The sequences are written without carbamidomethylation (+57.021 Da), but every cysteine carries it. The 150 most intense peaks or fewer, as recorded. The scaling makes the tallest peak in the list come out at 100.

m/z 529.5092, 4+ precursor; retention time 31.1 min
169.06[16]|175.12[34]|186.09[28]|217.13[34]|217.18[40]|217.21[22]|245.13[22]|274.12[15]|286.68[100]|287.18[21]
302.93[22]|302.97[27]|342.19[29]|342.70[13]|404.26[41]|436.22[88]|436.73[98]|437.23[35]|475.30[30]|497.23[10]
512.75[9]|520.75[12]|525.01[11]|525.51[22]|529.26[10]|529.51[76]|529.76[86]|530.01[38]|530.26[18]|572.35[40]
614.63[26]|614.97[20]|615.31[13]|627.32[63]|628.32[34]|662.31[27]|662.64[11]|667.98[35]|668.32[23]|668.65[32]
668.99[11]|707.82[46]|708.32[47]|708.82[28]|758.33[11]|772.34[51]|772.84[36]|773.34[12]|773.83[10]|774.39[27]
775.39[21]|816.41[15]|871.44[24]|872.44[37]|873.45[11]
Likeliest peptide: LCEERKPQEEDEPATKR 99%
Elemental formula: C86H143N27O33S
Monoisotopic mass: 2114.0062 Da
Error: +0.7 ppm
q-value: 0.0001
Taxon: Homo sapiens
Precursor neutral mass: 2114.008 Da
Stretches of unproven order: E3-K6, P7-D11, T15-K16
Identified fragments:
| m/z | ion |
|---|---|
| 286.68 | y5^2+ |
| 529.76 | precursor^4+ M+1 |
| 529.51 | precursor^4+ |
| 772.34 | b12^2+ |
| 708.32 | b11^2+ M+1 |
| 707.82 | b11^2+ |
| 404.26 | y3 |
| 572.35 | y5 |
| 530.01 | precursor^4+ M+2 |
| 667.98 | y16^3+ |
| 175.12 | y1 |
| 668.65 | y16^3+ M+2 |
| 475.30 | y4 |
| 342.19 | y6-H2O^2+ |
| 708.82 | b11^2+ M+2 |
| 614.63 | y15^3+ |
| 668.32 | y16^3+ M+1 |
| 287.18 | y5^2+ M+1 |
| 614.97 | y15^3+ M+1 |
| 530.26 | precursor^4+ M+3 |
| 816.41 | b6 |
| 274.12 | b2 |
| 615.31 | y15^3+ M+2 |
| 342.70 | y6-H2O^2+ M+1 |
| 668.99 | y16^3+ M+3 |
| 525.01 | precursor-H2O^4+ |
| 512.75 | b8-NH3^2+ |

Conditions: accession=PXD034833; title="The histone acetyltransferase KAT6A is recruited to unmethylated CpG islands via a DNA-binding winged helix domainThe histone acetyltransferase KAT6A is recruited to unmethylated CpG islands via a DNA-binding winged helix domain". Taxon: Homo sapiens. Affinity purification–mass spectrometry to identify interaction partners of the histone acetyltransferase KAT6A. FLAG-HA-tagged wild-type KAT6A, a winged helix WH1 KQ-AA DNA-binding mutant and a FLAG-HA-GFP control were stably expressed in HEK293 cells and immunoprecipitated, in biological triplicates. The sample was digested using trypsin. Acquisition details: instrument Q Exactive HF, fragmentation HCD.